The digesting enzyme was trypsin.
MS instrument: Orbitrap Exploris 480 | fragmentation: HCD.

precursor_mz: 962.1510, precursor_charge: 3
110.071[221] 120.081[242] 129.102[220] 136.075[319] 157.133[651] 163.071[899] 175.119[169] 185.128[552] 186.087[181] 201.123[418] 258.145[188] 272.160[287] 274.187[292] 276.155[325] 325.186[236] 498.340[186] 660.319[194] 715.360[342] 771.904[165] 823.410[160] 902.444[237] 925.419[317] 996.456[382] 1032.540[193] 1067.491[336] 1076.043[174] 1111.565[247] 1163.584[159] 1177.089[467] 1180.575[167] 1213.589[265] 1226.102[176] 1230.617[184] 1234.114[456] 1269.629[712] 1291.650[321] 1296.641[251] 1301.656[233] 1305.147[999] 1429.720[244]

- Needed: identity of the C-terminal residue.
  Glycine [G].

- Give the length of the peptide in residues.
  Peptide length = 29 residues.

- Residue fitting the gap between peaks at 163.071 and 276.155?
  The gap equals 113.084 and corresponds to leucine or isoleucine (L/I), which has a residue mass of 113.084.

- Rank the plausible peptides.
  LASATTDLEKAEAQIGVEVHSAMNAALSG, secure

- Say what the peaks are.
  m/z 163.07: y2
m/z 276.16: y3
m/z 185.13: b2
m/z 272.16: b3
m/z 660.32: b7
m/z 902.44: b9
m/z 1230.62: b12
m/z 1301.66: b13
m/z 1429.72: b14
m/z 715.36: b14^2+
m/z 771.90: b15^2+
m/z 1032.54: b20^2+
m/z 1076.04: b21^2+
m/z 1111.57: b22^2+
m/z 1177.09: b23^2+
m/z 1234.11: b24^2+
m/z 1269.63: b25^2+
m/z 1305.15: b26^2+
m/z 258.15: y3-H2O
m/z 325.19: b4-H2O
m/z 1213.59: b12-NH3
m/z 1296.64: b26-NH3^2+
m/z 157.13: a2
m/z 186.09: internal NA
m/z 201.12: internal LS
m/z 110.07: imm H

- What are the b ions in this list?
  b2, b3, b7, b9, b12, b13, b14, b15, b20, b21, b22, b23, b24, b25 and b26.